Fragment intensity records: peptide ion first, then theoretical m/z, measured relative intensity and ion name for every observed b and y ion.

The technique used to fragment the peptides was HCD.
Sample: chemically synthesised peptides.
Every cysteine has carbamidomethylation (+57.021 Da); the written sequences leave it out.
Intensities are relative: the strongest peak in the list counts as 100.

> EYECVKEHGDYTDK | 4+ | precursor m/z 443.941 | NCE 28
147.113 23 y1+
262.140 8 y2+
293.113 5 b2+
363.187 8 y3+
397.860 10 y10+++
418.183 8 y7++
451.203 100 y11+++
469.700 5 b7++
482.704 5 y8++
494.217 51 y12+++
526.251 13 y4+
546.751 23 y9++
548.572 21 y13+++
596.286 23 y10++
641.278 5 y5+
676.301 15 y11++
698.299 21 y6+
740.822 5 y12++

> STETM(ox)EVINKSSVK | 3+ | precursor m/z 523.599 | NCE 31
147.113 43 y1+
189.087 55 b2+
246.181 6 y2+
318.130 4 b3+
331.695 2 y6++
333.213 6 y3+
388.237 13 y7++
419.177 4 b4+
420.245 19 y4+
437.771 13 y8++
548.340 9 y5+
575.810 34 y10++
626.334 96 y11++
662.383 43 y6+
690.856 100 y12++
741.379 17 y13++
775.467 45 y7+
874.536 17 y8+
1003.578 17 y9+
1150.614 4 y10+

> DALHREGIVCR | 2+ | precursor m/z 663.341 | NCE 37
175.119 37 y1+
187.071 9 b2+
300.155 2 b3+
335.150 7 y2+
390.193 7 b7++
434.218 5 y3+
437.214 7 b4+
445.237 5 y7++
446.735 6 b8++
496.270 6 b9++
513.767 10 y8++
547.302 3 y4+
570.309 5 y9++
576.285 9 b10++
593.315 7 b5+
604.324 22 y5+
605.827 100 y10++
722.358 4 b6+
733.366 24 y6+
779.379 6 b7+
889.467 1 y7+
892.464 10 b8+
991.532 10 b9+
1151.563 2 b10+

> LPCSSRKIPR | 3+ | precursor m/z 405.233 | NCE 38
175.119 35 y1+
272.172 15 y2+
378.746 3 y6++
385.256 6 y3+
422.262 26 y7++
502.277 100 y8++
513.351 9 y4+
550.803 66 y9++
829.435 6 b7+

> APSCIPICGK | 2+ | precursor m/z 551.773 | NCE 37
147.113 9 y1+
169.097 15 b2+
204.134 10 y2+
256.129 4 b3+
287.655 1 y5++
364.165 61 y3+
416.160 7 b4+
477.249 7 y4+
516.254 9 y9++
529.244 3 b5+
574.302 100 y5+
687.386 12 y6+
847.416 6 y7+
934.448 17 y8+
1031.501 1 y9+

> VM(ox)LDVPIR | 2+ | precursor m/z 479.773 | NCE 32
175.119 13 y1+
247.111 34 b2+
360.195 3 b3+
385.256 36 y3+
430.239 3 y7++
475.222 5 b4+
484.324 92 y4+
599.351 51 y5+
712.435 100 y6+
859.471 11 y7+

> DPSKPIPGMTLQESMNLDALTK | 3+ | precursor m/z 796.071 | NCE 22
248.160 40 y2+
512.760 40 b10++
547.309 20 y5+
569.302 20 b11++
625.308 40 y11++
633.332 20 b12++
638.351 80 b6+
697.853 60 b13++
732.374 20 y13++
741.369 20 b14++
774.436 60 y7+
874.932 40 y16++
905.476 40 y8+
920.453 20 b17++
923.466 40 b9+
992.508 100 y9+
1024.513 40 b10+
1121.551 100 y10+
1137.597 40 b11+
1249.609 60 y11+

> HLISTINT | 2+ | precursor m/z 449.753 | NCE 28
120.066 42 y1+
234.108 59 y2+
251.150 100 b2+
364.234 60 b3+
451.266 14 b4+
552.314 99 b5+
665.398 48 b6+
779.441 36 b7+